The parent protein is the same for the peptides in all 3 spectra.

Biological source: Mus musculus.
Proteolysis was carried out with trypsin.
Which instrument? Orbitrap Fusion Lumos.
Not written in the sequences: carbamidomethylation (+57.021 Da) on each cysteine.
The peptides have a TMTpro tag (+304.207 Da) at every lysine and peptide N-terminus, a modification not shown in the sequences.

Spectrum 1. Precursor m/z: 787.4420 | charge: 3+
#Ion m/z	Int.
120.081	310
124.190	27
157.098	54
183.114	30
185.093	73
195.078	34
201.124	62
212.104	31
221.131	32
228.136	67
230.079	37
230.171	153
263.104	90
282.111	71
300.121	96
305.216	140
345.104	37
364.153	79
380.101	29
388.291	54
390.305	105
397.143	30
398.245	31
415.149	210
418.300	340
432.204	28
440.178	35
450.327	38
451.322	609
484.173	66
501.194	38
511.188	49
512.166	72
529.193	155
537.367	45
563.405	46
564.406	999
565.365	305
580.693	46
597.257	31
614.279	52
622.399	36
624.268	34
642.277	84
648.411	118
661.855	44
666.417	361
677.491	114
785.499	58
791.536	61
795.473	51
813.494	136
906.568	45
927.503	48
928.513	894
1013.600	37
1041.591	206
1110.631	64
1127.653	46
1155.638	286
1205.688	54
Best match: LFTFDLNPSDDNILK (secure)
Fragment ions: 451.322 = y1; 564.406 = y2; 677.491 = y3; 791.536 = y4; 906.568 = y5; 1205.688 = y8; 418.300 = b1; 565.365 = b2; 666.417 = b3; 813.494 = b4; 928.513 = b5; 1041.591 = b6; 1155.638 = b7; 648.411 = b3-H2O; 795.473 = b4-H2O; 390.305 = a1; 537.367 = a2; 1013.600 = a6; 1127.653 = a7; 157.098 = int. PS-CO; 185.093 = int. PS; 212.104 = int. NP; 228.136 = int. LN; 230.079 = int. DN; 263.104 = int. FD; 282.111 = int. PSD-H2O; 300.121 = int. PSD; 345.104 = int. DDN; 364.153 = int. TFD; 415.149 = int. PSDD; 529.193 = int. PSDDN; 642.277 = int. PSDDNI; 120.081 = imm. F; 305.216 = intact tag

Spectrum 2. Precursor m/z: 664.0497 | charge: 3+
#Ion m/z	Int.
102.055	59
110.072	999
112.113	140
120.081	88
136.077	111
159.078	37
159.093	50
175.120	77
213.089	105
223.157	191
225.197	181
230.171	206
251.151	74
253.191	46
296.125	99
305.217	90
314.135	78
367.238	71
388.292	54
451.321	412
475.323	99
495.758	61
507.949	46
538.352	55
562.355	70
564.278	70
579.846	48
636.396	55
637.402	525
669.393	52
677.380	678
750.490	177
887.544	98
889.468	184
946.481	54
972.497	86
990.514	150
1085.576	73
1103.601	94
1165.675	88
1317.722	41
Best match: GISDPDTLHIWK (secure)
Fragment ions: 451.321 = y1; 637.402 = y2; 750.490 = y3; 887.544 = y4; 475.323 = b2; 562.355 = b3; 677.380 = b4; 889.468 = b6; 990.514 = b7; 1103.601 = b8; 367.238 = y3-NH3++; 972.497 = b7-H2O; 1085.576 = b8-H2O; 213.089 = int. DP; 223.157 = int. LH-CO; 251.151 = int. LH; 296.125 = int. PDT-H2O; 314.135 = int. PDT; 564.278 = int. PDTLH; 110.072 = imm. H; 159.093 = imm. W; 305.217 = intact tag

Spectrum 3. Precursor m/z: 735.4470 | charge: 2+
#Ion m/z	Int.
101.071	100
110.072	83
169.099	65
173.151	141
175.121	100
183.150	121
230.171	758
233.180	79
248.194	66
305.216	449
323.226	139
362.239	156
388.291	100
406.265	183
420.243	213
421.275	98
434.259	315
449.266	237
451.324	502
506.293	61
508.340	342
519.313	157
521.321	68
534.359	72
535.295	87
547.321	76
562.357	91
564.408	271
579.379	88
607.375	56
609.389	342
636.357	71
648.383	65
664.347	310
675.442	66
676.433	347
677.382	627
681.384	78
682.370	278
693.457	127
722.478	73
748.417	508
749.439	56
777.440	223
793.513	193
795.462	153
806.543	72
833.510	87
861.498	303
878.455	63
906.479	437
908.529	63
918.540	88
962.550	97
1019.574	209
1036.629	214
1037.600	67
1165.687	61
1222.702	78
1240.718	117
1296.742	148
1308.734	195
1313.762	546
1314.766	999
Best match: GSIDAITGK (secure)
Fragment ions: 451.324 = y1; 508.340 = y2; 609.389 = y3; 722.478 = y4; 793.513 = y5; 908.529 = y6; 362.239 = b1; 449.266 = b2; 562.357 = b3; 677.382 = b4; 748.417 = b5; 861.498 = b6; 962.550 = b7; 1019.574 = b8; 421.275 = a2; 534.359 = a3; 833.510 = a6; 305.216 = intact tag
Further peaks fit a co-eluting peptide: DVYLPAGK, charge 2, m/z 735.95; its peaks: 519.313 = b2; 579.379 = y3; 676.433 = y4; 682.370 = b3; 795.462 = b4

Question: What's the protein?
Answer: Plexin-D1 (Plxnd1, Q3UH93).